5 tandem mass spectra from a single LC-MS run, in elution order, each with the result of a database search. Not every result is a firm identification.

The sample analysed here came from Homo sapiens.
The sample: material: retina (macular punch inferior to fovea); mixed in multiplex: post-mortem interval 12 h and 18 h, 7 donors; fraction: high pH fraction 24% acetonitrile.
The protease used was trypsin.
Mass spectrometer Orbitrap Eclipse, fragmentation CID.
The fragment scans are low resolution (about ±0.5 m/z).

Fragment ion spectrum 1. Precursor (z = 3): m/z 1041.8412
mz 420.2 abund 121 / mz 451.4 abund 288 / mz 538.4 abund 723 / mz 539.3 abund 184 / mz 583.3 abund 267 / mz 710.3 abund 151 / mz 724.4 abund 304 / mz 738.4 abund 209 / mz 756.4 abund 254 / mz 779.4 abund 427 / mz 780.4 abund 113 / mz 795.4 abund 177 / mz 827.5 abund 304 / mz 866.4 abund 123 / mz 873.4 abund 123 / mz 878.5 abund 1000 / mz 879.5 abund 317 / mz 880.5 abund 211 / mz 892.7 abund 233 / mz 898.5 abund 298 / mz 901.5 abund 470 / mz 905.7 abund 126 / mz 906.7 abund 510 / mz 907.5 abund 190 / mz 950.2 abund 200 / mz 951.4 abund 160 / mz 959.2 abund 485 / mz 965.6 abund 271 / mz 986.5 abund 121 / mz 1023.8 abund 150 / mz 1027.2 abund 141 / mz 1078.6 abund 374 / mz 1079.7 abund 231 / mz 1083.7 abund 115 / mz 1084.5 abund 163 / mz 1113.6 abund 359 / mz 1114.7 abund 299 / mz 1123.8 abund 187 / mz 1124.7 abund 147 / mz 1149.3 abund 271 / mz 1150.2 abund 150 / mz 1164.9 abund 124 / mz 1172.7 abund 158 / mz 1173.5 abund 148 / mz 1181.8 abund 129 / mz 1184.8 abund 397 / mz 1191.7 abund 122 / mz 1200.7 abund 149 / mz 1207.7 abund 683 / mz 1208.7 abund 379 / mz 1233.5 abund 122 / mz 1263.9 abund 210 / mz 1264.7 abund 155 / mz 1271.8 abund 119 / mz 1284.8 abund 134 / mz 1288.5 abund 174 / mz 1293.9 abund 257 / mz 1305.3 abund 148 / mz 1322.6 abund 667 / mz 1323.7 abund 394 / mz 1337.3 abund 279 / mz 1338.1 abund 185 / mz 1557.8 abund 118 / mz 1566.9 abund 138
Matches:
1. [TMTpro]-DYPVVSIEDPFDQDDWAAW[Dioxidation]SK[TMTpro] | 85%
Protein match: Gamma-enolase (ENO2, P09104)
Location: 286-306
Observed mass: 3122.502 Da
Order taken from the database: P3-V5, D12-Q13
Fragment assignments: 420.2 [b1]; 451.4 [y1]; 538.4 [y2]; 539.3 [y2+i]; 583.3 [b2]; 710.3 [b10²⁺]; 738.4 [y3-H2O]; 756.4 [y3]; 779.4 [b4 or y10²⁺]; 827.5 [y4]; 878.5 [b5]; 879.5 [b5+i]; 898.5 [y5]; 901.5 [y12²⁺]; 905.7 [b13²⁺]; 959.2 [y13²⁺]; 965.6 [b6]; 1023.8 [y14²⁺]; 1078.6 [b7]; 1079.7 [b7+i]; 1084.5 [y6]; 1113.6 [b16²⁺]; 1123.8 [y16²⁺]; 1149.3 [b17²⁺]; 1184.8 [b18²⁺]; 1207.7 [b8]; 1208.7 [b8+i]; 1284.8 [b19-H2O²⁺]; 1293.9 [b19²⁺]; 1322.6 [b9]; 1323.7 [b9+i]; 1337.3 [b20²⁺]; 1557.8 [y10]; 1566.9 [b11]

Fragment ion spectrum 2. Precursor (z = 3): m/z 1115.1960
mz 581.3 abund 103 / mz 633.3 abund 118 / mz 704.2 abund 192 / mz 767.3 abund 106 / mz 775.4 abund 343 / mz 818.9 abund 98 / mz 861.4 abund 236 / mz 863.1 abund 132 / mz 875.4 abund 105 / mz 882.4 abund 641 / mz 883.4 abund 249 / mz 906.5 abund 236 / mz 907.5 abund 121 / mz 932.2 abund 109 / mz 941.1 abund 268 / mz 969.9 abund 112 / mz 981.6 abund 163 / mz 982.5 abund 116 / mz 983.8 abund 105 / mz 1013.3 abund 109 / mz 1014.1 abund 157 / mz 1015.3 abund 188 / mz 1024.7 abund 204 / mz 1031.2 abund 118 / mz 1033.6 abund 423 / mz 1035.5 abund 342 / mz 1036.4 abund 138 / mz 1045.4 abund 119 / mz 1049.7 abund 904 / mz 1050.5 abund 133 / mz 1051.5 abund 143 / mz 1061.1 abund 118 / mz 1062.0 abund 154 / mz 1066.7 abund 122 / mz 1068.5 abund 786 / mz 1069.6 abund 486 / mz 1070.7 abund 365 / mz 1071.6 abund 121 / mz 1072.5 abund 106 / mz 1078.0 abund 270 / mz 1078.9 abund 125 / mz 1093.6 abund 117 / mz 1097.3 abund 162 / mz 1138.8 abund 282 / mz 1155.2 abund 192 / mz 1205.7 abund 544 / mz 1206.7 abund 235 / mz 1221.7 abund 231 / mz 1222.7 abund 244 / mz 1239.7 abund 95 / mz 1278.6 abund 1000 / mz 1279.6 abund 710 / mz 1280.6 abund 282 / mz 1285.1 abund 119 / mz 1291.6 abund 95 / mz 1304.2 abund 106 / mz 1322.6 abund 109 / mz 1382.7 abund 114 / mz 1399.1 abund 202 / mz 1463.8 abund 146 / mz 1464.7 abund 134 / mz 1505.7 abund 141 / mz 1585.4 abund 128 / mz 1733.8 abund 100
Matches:
1. [TMTpro]-EAQAAMEGLN[Deamidated]GQDLM[Oxidation]GQPISVDWC[Carbamidomethyl]FVR | 55%
2. [TMTpro]-EAQAAM[Oxidation]EGLN[Deamidated]GQDLMGQPISVDWC[Carbamidomethyl]FVR | 10%
Observed mass: 3342.566 Da
Fragment assignments, assuming the first: 581.3 [y4]; 633.3 [b3]; 767.3 [y5]; 775.4 [b5]; 882.4 [y6]; 883.4 [y6+i]; 906.5 [b6]; 907.5 [b6+i]; 941.1 [b15²⁺]; 981.6 [y7]; 982.5 [y7+i]; 1024.7 [b17-H2O²⁺]; 1033.6 [b17²⁺]; 1035.5 [b7]; 1036.4 [b7+i]; 1051.5 [y8-NH3]; 1061.1 [y18-H2O²⁺]; 1068.5 [y8]; 1069.6 [y8+i]; 1138.8 [b19²⁺]; 1155.2 [y20²⁺]; 1205.7 [b9]; 1206.7 [b9+i]; 1222.7 [b21-H2O²⁺]; 1278.6 [y10]; 1279.6 [y10+i]; 1285.1 [y22²⁺]; 1463.8 [y12]; 1464.7 [y12+i]; 1505.7 [b12]; 1585.4 [b26²⁺]; 1733.8 [b14]

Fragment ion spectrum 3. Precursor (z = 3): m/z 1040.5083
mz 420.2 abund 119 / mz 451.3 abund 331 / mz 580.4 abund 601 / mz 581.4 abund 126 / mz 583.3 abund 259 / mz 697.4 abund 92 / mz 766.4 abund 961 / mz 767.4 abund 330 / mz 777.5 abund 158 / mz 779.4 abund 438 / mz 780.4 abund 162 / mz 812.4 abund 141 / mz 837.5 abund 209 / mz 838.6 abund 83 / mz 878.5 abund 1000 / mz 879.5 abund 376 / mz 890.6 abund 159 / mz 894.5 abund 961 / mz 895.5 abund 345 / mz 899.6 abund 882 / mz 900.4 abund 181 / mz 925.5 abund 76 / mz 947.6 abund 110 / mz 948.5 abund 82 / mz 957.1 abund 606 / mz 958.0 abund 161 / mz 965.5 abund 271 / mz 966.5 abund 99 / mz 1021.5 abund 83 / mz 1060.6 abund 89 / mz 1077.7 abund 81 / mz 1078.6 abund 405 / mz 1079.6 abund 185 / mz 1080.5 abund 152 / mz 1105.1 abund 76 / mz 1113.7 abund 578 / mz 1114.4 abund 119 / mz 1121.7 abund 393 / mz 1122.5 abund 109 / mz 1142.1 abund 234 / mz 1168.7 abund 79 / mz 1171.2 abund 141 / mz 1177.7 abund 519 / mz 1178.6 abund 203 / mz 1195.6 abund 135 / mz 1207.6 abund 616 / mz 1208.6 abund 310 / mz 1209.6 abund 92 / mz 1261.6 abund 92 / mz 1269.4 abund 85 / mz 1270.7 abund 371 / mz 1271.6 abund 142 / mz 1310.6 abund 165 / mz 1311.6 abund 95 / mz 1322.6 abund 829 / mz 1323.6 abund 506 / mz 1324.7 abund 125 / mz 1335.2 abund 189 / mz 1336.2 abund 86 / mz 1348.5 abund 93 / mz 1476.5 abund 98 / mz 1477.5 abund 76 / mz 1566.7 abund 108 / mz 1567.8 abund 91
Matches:
1. [TMTpro]-DYPVVSIEDPFDQDDWGAWQ[Deamidated]K[TMTpro] | 99%
Protein match: Alpha-enolase (ENO1, P06733)
Location: 286-306
Observed mass: 3118.503 Da
Order taken from the database: P3-V4, P10-F11, D12-Q13
Fragment assignments: 420.2 [b1]; 451.3 [y1]; 580.4 [y2]; 581.4 [y2+i]; 583.3 [b2]; 766.4 [y3]; 767.4 [y3+i]; 777.5 [y10²⁺]; 779.4 [b4]; 780.4 [b4+i]; 837.5 [y4]; 838.6 [y4+i]; 878.5 [b5]; 879.5 [b5+i]; 894.5 [y5]; 895.5 [y5+i]; 899.6 [y12²⁺]; 947.6 [b6-H2O]; 948.5 [b6-H2O+i]; 957.1 [y13²⁺]; 965.5 [b6]; 966.5 [b6+i]; 1021.5 [y14²⁺]; 1060.6 [b7-H2O]; 1078.6 [b7]; 1079.6 [b7+i]; 1080.5 [y6]; 1113.7 [b16²⁺]; 1121.7 [y16²⁺]; 1142.1 [b17²⁺]; 1168.7 [b18-H2O²⁺]; 1171.2 [y17²⁺]; 1177.7 [b18²⁺]; 1195.6 [y7]; 1207.6 [b8]; 1208.6 [b8+i]; 1261.6 [b19-H2O²⁺]; 1269.4 [y19²⁺]; 1270.7 [b19²⁺]; 1310.6 [y8]; 1311.6 [y8+i]; 1322.6 [b9]; 1323.6 [b9+i]; 1335.2 [b20²⁺]; 1566.7 [b11]; 1567.8 [b11+i]

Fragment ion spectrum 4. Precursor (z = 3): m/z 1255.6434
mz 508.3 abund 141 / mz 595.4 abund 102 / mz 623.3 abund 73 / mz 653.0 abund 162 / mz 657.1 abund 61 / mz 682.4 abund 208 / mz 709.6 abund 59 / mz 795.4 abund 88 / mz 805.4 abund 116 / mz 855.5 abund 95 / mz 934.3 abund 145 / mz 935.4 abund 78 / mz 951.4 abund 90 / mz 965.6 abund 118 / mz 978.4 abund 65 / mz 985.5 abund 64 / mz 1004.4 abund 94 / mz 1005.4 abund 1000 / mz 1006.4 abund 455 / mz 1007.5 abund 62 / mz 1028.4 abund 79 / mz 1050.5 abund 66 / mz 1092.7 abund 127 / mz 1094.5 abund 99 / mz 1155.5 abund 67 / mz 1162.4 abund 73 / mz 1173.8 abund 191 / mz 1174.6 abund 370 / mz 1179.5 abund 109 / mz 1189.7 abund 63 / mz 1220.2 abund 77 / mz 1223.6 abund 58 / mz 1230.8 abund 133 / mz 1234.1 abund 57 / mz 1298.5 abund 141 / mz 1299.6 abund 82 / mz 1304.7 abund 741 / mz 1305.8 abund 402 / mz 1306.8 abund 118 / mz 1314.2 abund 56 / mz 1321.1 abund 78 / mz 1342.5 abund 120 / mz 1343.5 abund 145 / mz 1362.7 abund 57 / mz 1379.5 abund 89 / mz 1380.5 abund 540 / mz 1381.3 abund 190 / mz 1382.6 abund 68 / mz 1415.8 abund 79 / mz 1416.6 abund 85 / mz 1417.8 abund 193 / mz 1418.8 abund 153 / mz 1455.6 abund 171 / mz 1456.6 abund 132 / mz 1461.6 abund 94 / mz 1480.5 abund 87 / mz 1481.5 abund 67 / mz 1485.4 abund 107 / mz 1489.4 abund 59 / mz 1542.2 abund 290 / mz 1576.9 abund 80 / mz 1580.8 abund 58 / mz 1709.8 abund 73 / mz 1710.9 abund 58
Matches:
1. [TMTpro]-N[Deamidated]GDNVEAPPVYDSYEVEYLPIEGLLSSGK[TMTpro] picked at isotope +1 | 65%
2. [TMTpro]-NGDN[Deamidated]VEAPPVYDSYEVEYLPIEGLLSSGK[TMTpro] picked at isotope +1 | 25%
Protein match: Seizure protein 6 homolog (SEZ6, Q53EL9)
Location: 475-503
Observed mass: 3763.908 Da (M+1 peak)
Fragment assignments, assuming the first: 508.3 [y2]; 595.4 [y3]; 653.0 [y10²⁺]; 682.4 [y4]; 709.6 [y11²⁺]; 795.4 [y5]; 805.4 [b5]; 855.5 [y13²⁺]; 934.3 [b6]; 935.4 [b6+i]; 965.6 [y7]; 978.4 [b15²⁺]; 1005.4 [b7]; 1006.4 [b7+i]; 1028.4 [b16²⁺]; 1092.7 [b17²⁺]; 1094.5 [y8 or y17²⁺]; 1173.8 [b18²⁺]; 1189.7 [y9-H2O]; 1230.8 [b19²⁺]; 1234.1 [y19²⁺]; 1298.5 [b10]; 1299.6 [b10+i]; 1304.7 [y10]; 1305.8 [y10+i]; 1380.5 [y22²⁺]; 1415.8 [y23²⁺]; 1417.8 [y11]; 1418.8 [y11+i]; 1461.6 [b11]; 1480.5 [y24²⁺]; 1485.4 [b24²⁺]; 1542.2 [b25²⁺]; 1580.8 [y12]

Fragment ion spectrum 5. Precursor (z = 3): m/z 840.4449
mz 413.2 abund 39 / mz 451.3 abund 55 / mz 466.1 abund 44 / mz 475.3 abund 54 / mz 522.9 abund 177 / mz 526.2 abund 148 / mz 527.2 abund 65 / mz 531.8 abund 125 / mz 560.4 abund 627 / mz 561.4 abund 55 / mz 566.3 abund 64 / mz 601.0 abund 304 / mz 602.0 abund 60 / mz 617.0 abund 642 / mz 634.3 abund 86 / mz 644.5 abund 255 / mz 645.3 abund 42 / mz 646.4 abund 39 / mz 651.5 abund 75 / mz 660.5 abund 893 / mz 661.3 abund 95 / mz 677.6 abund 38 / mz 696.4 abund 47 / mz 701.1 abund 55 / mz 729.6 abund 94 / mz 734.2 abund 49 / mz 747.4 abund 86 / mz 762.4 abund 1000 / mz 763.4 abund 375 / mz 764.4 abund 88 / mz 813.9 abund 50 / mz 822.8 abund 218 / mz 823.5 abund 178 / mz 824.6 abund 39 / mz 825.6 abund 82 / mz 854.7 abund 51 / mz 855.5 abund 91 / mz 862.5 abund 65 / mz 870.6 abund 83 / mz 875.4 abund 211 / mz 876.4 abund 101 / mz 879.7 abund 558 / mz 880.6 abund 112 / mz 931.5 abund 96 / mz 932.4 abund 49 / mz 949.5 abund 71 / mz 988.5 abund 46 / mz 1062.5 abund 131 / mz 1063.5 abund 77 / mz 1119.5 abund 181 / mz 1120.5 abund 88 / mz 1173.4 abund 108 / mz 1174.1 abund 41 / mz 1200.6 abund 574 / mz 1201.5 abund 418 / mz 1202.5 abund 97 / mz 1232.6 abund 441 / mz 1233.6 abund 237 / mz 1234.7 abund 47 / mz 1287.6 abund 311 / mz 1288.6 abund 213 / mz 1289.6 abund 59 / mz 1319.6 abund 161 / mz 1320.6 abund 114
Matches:
1. [TMTpro]-N[Deamidated]DVLDSLGISPDLLPEDFVR | 95%
Protein match: SUMO-activating enzyme subunit 1 (SAE1, Q9UBE0)
Location: 274-293
Observed mass: 2518.313 Da
Order taken from the database: N1-V3, P11-D12, P15-V19
Fragment assignments: 531.8 [b7²⁺]; 560.4 [b8²⁺]; 601.0 [y10²⁺]; 617.0 [b9²⁺]; 634.3 [b3]; 644.5 [y11²⁺]; 651.5 [b10-H2O²⁺]; 660.5 [b10²⁺]; 729.6 [y13²⁺]; 747.4 [b4]; 762.4 [y6]; 763.4 [y6+i]; 813.9 [b13-H2O²⁺]; 822.8 [b13²⁺]; 862.5 [b5]; 870.6 [b14-H2O²⁺]; 875.4 [y7]; 876.4 [y7+i]; 879.7 [b14²⁺]; 949.5 [b6]; 988.5 [y8]; 1062.5 [b7]; 1063.5 [b7+i]; 1119.5 [b8]; 1120.5 [b8+i]; 1173.4 [b19²⁺]; 1200.6 [y10]; 1201.5 [y10+i]; 1232.6 [b9]; 1233.6 [b9+i]; 1287.6 [y11]; 1288.6 [y11+i]; 1319.6 [b10]; 1320.6 [b10+i]